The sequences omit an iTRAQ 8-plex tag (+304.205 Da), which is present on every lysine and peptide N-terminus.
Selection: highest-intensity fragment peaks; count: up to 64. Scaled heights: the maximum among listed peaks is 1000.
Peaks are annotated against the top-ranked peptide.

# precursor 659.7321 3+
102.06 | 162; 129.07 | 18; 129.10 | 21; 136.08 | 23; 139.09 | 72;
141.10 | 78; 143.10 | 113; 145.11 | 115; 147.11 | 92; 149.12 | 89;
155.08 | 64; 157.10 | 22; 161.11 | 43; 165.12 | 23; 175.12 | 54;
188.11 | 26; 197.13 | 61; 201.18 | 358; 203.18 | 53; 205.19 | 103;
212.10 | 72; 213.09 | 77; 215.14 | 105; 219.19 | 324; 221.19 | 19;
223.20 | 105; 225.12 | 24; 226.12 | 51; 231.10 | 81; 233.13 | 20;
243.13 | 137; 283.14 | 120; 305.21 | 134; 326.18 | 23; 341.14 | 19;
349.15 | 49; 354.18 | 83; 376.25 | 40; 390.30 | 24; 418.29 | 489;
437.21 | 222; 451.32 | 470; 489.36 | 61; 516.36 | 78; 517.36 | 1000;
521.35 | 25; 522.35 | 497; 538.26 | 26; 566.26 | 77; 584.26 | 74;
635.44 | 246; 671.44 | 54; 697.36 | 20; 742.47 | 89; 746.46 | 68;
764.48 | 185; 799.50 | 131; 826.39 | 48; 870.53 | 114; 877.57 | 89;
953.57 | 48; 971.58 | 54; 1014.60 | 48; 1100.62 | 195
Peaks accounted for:
| m/z | ion |
|---|---|
| 451.32 | y1 |
| 522.35 | y2 |
| 635.44 | y3 |
| 764.48 | y4 |
| 418.29 | b1 |
| 517.36 | b2 |
| 671.44 | b4 |
| 742.47 | b5 |
| 799.50 | b6 |
| 870.53 | b7 |
| 971.58 | b8 |
| 1100.62 | b9 |
| 746.46 | y4-H2O |
| 953.57 | b8-H2O |
| 390.30 | a1 |
| 489.36 | a2 |
| 129.07 | internal-GA |
| 155.08 | internal-PG |
| 197.13 | internal-VP |
| 213.09 | internal-TE-H2O |
| 215.14 | internal-EI-CO |
| 225.12 | internal-EI-H2O |
| 226.12 | internal-PGA |
| 231.10 | internal-TE |
| 243.13 | internal-EI |
| 283.14 | internal-PGAG |
| 354.18 | internal-PGAGA |
| 102.06 | imm. E |
| 305.21 | whole tag |
Peptide candidates:
1. LVPGAGATEIELAK [very strong, 99%]
Molecular formula: C75[13C]14H153N21[15N]2O26
Error: -1.2 ppm
Share of listed intensity explained: 65%
Bond coverage: 12 of 13
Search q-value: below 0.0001
Neutral mass: 1976.174 Da
Order not shown by the fragments: P3-G4

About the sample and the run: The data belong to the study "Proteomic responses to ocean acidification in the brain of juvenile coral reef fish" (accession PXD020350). The sample was sourced from Acanthochromis polyacanthus. Whole brain proteins from AllPrep flow-through, acetone precipitated, urea lysis, trypsin digestion, Sep-Pak desalting, iTRAQ 8-plex labelling of pooled samples, SCX fractionation into 15 fractions, nanoLC-MS/MS on Q Exactive HF, positive mode, top-10 HCD, three technical replicates. Recorded for this sample: material: whole brain; time: juvenile, 5 weeks old; extract: protein, tryptic peptides, SCX fractionated; mixed channels: control and elevated CO2 (short-term, long-term, inter-generational) for sensitive and tolerant parental phenotypes. The protease used was trypsin. The experiment used Q Exactive HF as its mass spectrometer.